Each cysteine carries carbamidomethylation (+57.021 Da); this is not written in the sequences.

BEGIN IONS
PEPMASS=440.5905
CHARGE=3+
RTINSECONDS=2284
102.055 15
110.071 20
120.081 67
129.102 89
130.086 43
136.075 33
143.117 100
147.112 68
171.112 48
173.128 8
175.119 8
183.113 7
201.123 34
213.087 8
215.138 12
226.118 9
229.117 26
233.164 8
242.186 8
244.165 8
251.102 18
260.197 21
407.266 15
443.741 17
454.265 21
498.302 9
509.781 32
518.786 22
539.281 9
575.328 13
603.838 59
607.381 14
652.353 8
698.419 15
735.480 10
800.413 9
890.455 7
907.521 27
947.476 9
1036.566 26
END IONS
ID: LGIEGDKTVFLK 0.99
Modifications: none
Elemental formula: C61H102N14O18
Precursor mass error: +0.0 ppm
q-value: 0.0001
Observed mass: 1318.750 Da
Labelled peaks:
m/z 102.055: immonium E
m/z 120.081: immonium F
m/z 129.102: y1-H2O
m/z 130.086: y1-NH3
m/z 143.117: a2
m/z 147.112: y1
m/z 171.112: b2
m/z 173.128: internal TV-CO
m/z 183.113: internal TV-H2O
m/z 201.123: internal TV
m/z 242.186: y2-H2O
m/z 260.197: y2
m/z 407.266: y3
m/z 454.265: y8²⁺
m/z 509.781: y9-H2O²⁺
m/z 518.786: y9²⁺
m/z 575.328: y10²⁺
m/z 603.838: y11²⁺
m/z 607.381: y5
m/z 735.480: y6
m/z 907.521: y8
m/z 1036.566: y9

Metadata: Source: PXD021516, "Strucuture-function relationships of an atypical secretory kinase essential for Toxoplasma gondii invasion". Sample from Toxoplasma gondii GT1. Proteins were cut into peptides with trypsin. The instrument was Q Exactive Plus.